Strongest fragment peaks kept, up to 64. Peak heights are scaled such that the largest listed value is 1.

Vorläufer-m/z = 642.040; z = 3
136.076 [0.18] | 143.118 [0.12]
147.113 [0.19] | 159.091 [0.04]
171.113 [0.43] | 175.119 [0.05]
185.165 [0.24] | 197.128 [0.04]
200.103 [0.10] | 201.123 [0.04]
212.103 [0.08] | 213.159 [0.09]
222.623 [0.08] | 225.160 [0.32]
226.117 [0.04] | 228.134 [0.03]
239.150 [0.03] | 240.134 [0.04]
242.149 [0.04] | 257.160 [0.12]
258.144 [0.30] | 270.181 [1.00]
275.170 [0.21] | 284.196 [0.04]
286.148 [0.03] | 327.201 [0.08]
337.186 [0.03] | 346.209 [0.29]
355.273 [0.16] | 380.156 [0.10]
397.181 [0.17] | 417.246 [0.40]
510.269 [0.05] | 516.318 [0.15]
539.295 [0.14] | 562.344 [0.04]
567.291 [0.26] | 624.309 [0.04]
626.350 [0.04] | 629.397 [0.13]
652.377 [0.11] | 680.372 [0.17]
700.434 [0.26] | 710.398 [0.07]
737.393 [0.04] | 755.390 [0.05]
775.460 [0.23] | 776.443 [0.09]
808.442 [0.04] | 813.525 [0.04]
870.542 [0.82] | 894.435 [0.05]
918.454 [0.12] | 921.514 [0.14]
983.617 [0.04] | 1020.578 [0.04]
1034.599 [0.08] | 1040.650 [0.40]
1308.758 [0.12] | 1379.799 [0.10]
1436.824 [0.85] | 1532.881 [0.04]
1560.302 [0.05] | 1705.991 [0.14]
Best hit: [+57.0215]-LGVIGAGQMGLGIALVAAQK (prob. 55%); or something unlisted (prob. 45%)
Observed mass: 1923.098 Da
Ions assigned: internal GVI 270.181, y9 870.542, b1 171.113, y4 417.246, y11 1040.650, y2-NH3 258.144, y3 346.209, y7 700.434, y2 275.170, y1 147.113, y5 516.318, y6 629.397, a1 143.118, y2-H2O 257.160, b3 327.201, internal LGI 284.196, y8 813.525, internal IGA 242.149, y10 983.617, b2 228.134

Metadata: Organism: Verticillium dahliae JR2. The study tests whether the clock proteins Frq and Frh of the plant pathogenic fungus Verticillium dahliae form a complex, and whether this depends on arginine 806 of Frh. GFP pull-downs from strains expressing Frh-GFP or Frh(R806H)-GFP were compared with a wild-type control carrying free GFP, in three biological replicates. Proteins were subjected to digestion with trypsin. The mass spectrometer was Q Exactive HF. Fragment m/z values are singly charged equivalents where a charge could be assigned, and as recorded otherwise.